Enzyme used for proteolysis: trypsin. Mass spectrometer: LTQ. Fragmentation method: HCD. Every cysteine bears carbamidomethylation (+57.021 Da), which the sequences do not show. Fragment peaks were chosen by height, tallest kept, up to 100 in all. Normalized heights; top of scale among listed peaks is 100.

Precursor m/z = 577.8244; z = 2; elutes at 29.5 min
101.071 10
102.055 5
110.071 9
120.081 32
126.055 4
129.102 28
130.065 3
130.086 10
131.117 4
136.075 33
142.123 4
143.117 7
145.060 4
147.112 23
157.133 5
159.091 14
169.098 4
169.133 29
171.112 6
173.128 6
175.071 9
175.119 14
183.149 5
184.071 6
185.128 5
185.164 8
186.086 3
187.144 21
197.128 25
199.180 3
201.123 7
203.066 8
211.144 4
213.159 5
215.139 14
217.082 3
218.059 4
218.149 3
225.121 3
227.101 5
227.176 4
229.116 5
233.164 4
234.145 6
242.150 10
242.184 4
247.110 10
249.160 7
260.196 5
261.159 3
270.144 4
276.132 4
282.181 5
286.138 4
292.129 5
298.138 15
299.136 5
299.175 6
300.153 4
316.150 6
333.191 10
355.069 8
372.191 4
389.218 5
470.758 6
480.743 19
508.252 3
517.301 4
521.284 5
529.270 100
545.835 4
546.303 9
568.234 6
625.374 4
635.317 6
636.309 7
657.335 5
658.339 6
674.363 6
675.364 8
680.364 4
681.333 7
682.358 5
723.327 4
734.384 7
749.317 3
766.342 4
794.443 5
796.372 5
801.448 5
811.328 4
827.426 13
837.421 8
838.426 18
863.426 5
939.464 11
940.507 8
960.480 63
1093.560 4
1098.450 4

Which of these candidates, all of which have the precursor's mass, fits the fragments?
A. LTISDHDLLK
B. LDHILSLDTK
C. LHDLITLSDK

Final answer: A, LTISDHDLLK. Matching the b and y ions to the spectrum gives 7 for A, 3 for B and 2 for C.

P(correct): 0.99
Peaks accounted for: [(147.112, "y1 +K"), (260.196, "y2 +L"), (827.426, "y7"), (940.507, "y8 +I"), (470.758, "y8++"), (521.284, "y9++ +T"), (215.139, "b2 +LT"), (129.102, "y1-H2O"), (130.086, "y1-NH3"), (242.184, "y2-H2O"), (197.128, "b2-H2O"), (187.144, "a2"), (110.071, "Imm-H")]
Probably mixed in: VPPEVMESIR, 2+, precursor 578.81. Ions: y1 175.119, y5 635.317, y6 734.384, y7 863.426, y8 960.480